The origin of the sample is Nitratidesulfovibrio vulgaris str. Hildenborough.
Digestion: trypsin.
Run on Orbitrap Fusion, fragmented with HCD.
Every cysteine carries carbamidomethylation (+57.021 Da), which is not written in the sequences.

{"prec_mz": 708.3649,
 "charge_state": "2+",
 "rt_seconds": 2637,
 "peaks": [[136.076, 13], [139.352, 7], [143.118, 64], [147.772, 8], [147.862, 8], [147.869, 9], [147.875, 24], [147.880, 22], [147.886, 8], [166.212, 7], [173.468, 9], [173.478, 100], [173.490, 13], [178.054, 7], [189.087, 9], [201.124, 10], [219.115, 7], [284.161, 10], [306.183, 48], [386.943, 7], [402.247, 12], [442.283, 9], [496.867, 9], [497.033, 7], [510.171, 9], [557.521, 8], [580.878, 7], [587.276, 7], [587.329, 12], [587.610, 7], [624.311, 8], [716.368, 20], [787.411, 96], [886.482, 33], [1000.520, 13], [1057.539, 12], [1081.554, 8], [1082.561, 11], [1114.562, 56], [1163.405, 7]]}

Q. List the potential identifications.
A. STLGGNVAENAGGLR (firm, 99%)

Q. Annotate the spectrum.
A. {"787.411": "y8", "1114.562": "y12", "886.482": "y9", "716.368": "y7", "1000.520": "y10", "1057.539": "y11", "587.329": "y6", "402.247": "y4", "284.161": "b3-H2O", "189.087": "b2"}

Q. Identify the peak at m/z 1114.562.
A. The peak at m/z 1114.562 is assigned to y12, which represents the last 12 residues (GGNVAENAGGLR), charge 1+.

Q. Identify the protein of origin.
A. Glycolate oxidase, subunit GlcD (glcD, Q726S9), residues 140 to 154.